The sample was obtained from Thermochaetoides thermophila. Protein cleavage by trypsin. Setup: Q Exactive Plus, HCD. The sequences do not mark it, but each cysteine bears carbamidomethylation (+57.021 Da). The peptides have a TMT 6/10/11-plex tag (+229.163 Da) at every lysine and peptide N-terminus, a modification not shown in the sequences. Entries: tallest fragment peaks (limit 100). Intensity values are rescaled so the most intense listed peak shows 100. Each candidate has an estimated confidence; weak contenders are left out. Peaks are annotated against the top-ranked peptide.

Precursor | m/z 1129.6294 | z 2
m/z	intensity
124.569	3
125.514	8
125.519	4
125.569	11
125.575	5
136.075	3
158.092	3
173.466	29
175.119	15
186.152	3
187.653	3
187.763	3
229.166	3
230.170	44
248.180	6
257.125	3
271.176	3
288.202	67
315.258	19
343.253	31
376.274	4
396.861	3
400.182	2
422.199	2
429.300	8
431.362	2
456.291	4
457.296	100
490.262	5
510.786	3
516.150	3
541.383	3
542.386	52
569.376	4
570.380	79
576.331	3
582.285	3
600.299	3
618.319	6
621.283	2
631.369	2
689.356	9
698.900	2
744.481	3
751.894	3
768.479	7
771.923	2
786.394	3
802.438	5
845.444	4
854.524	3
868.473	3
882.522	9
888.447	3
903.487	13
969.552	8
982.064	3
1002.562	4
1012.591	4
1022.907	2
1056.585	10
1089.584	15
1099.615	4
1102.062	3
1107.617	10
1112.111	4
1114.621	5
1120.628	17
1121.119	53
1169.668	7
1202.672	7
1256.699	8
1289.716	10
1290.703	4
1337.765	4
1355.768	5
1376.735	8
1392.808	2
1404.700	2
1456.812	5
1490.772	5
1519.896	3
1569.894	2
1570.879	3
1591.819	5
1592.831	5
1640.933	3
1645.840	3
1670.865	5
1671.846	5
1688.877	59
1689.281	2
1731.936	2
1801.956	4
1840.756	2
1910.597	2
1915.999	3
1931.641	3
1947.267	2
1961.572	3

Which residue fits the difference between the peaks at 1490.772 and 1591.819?
The difference is 101.047, which corresponds to threonine (T), residue mass 101.048.

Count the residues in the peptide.
It has 19 residues.

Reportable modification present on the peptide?
Negative.

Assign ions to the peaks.
158.092 = y1-NH3, 175.119 = y1, 230.170 = cleaved tag, 271.176 = y2-NH3, 288.202 = y2, 315.258 = a1, 343.253 = b1, 400.182 = internal PTNS, 429.300 = a2, 457.296 = b2, 490.262 = y4, 542.386 = a3, 570.380 = b3, 600.299 = internal PTNSSL, 618.319 = y5, 689.356 = y6, 768.479 = b5, 802.438 = y7, 854.524 = a6, 882.522 = b6, 903.487 = y8, 969.552 = b7, 1002.562 = y9, 1056.585 = b8, 1089.584 = y10, 1120.628 = p-H2O^2, 1121.119 = p-NH3^2, 1169.668 = b9, 1202.672 = y11, 1256.699 = b10, 1337.765 = b11-H2O, 1355.768 = b11, 1376.735 = y13, 1456.812 = b12, 1490.772 = y14, 1569.894 = b13, 1591.819 = y15, 1592.831 = y15 M+1, 1640.933 = b14, 1670.865 = y16-H2O, 1671.846 = y16-NH3, 1688.877 = y16, 1801.956 = y17, 1915.999 = y18

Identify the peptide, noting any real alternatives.
LNLPTNSSLSVTLAQSDLR
Conf.: secure, 99%

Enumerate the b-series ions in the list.
b1, b2, b3, b5, b6, b7, b8, b9, b10, b11, b12, b13 and b14.